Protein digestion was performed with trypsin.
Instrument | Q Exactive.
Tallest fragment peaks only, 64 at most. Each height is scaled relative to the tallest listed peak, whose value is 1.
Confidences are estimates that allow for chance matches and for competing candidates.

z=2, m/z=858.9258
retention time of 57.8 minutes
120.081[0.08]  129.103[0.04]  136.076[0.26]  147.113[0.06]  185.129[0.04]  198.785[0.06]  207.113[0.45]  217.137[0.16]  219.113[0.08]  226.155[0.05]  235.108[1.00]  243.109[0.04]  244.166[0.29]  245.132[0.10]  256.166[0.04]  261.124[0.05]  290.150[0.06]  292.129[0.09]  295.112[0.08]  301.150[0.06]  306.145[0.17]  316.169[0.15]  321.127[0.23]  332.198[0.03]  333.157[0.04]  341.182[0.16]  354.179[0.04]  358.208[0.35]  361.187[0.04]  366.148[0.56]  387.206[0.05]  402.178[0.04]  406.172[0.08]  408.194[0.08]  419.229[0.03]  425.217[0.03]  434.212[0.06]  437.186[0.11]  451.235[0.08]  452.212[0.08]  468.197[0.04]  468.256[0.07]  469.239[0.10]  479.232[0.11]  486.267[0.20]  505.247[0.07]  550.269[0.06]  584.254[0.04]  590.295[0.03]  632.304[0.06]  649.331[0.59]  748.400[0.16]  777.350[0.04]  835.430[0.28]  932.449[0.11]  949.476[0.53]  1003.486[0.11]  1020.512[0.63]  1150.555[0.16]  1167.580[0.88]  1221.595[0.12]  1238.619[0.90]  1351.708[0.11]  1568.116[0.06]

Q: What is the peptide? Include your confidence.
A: AYMIAFANSVYQNPK
Match confidence: almost certain, 99%
Runners-up: nothing close

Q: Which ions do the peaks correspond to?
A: 120.081 imm. F, 129.103 y1-H2O, 136.076 imm. Y, 147.113 y1, 185.129 int. IA, 207.113 a2, 217.137 int. MI-CO, 219.113 int. AF, 226.155 y2-H2O, 235.108 b2, 243.109 int. QN, 244.166 y2, 245.132 int. MI, 290.150 int. AFA, 292.129 int. YQ, 295.112 int. YM, 301.150 int. NSV, 316.169 int. MIA, 332.198 int. IAF, 333.157 int. FAN, 341.182 y3-NH3, 358.208 y3, 366.148 b3, 406.172 int. YQN, 408.194 int. YMI, 451.235 a4, 468.256 y4-H2O, 469.239 y4-NH3, 479.232 b4, 486.267 y4, 550.269 b5, 632.304 y5-NH3, 649.331 y5, 748.400 y6, 835.430 y7, 932.449 y8-NH3, 949.476 y8, 1003.486 y9-NH3, 1020.512 y9, 1150.555 y10-NH3, 1167.580 y10, 1221.595 y11-NH3, 1238.619 y11, 1351.708 y12

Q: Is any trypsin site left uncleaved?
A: None present.

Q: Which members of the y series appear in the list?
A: y1, y2, y3, y4, y5, y6, y7, y8, y9, y10, y11 and y12.

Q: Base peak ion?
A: m/z 235.108: b2, the first 2 residues (AY), charge 1+.